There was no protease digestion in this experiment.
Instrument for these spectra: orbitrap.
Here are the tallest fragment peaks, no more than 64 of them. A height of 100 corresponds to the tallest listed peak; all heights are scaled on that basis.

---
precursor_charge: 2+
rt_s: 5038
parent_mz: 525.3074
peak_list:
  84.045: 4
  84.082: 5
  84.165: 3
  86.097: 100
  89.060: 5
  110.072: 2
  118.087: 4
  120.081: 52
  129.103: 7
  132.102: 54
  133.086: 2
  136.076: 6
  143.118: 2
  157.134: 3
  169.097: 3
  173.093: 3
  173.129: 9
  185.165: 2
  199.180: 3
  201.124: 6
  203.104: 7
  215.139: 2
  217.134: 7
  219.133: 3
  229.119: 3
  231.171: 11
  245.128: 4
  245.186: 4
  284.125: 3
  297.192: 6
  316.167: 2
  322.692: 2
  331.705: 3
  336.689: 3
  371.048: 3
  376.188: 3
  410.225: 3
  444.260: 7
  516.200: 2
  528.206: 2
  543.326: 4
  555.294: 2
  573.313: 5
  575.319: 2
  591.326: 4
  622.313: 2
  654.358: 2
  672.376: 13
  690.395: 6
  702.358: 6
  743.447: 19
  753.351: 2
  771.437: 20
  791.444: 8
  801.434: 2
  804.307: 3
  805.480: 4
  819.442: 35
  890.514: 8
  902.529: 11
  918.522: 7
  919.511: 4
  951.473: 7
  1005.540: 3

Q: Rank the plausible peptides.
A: FPAKFVEVL
Conf.: very strong

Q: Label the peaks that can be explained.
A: 132.102 -> y1 | 231.171 -> y2 | 805.480 -> y7 | 902.529 -> y8 | 245.128 -> b2 | 316.167 -> b3 | 444.260 -> b4 | 591.326 -> b5 | 690.395 -> b6 | 819.442 -> b7 | 410.225 -> b7²⁺ | 918.522 -> b8 | 573.313 -> b5-H2O | 672.376 -> b6-H2O | 801.434 -> b7-H2O | 217.134 -> a2 | 791.444 -> a7 | 890.514 -> a8 | 169.097 -> internal PA | 201.124 -> internal VE-CO | 229.119 -> internal VE | 297.192 -> internal PAK | 376.188 -> internal FVE | 543.326 -> internal PAKFV | 84.045 -> immonium E-H2O | 84.082 -> immonium K-NH3 | 86.097 -> immonium L/I | 120.081 -> immonium F

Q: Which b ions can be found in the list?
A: b2, b3, b4, b5, b6, b7 and b8.

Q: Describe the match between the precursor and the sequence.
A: The error is +4.3 ppm relative to the theoretical m/z of 525.3051.

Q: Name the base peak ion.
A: mz=86.097; ion=immonium L/I; description=the immonium ion of leucine or isoleucine

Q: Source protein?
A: Small G protein signaling modulator 3 (SGSM3, Q96HU1), residues 529 to 537.